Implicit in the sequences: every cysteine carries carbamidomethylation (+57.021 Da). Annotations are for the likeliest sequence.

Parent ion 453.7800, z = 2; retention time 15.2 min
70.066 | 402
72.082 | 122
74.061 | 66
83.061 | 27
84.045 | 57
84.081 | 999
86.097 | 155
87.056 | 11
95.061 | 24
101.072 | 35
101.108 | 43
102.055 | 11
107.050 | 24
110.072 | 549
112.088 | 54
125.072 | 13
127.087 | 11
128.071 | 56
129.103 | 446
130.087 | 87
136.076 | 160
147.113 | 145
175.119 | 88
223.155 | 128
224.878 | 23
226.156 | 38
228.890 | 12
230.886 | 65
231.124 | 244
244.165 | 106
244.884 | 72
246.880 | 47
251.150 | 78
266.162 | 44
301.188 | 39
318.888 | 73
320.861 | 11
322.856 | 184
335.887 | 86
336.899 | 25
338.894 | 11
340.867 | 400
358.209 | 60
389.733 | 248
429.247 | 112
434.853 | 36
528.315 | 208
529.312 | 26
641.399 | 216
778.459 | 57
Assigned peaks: imm P at 70.066 | imm V at 72.082 | imm K-NH3 at 84.081 | imm L/I at 86.097 | a1 at 101.108 | imm H at 110.072 | y1-H2O at 129.103 | y1-NH3 at 130.087 | y1 at 147.113 | int(HI-CO) at 223.155 | y2-H2O at 226.156 | y2 at 244.165 | int(HI) at 251.150 | b2 at 266.162 | y3 at 301.188 | y4 at 358.209 | y8++ at 389.733 | y5 at 429.247 | y6 at 528.315 | y7 at 641.399 | y8 at 778.459
Putative peptide: KHIVAGGPK
Confidence in the match: 0.99
Mods: none
Formula: C41H71N13O10
Calculated mass: 905.5447 Da
Error: +0.8 ppm
Measured neutral mass: 905.545 Da

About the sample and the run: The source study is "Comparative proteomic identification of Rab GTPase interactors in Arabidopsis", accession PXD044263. Sample source (organism): Arabidopsis thaliana. Experimental condition: strain: Col-0; material: roots; treatment: naphthyl acetic acid; dose: 5 µM; time: 3 days after treatment (17 days growth); medium: 0.3x Murashige and Skoog, 1% sucrose, liquid; extract: anti-GFP co-immunoprecipitation of crosslinked microsomes. The digesting enzyme was trypsin. The mass spectrometer was Q Exactive.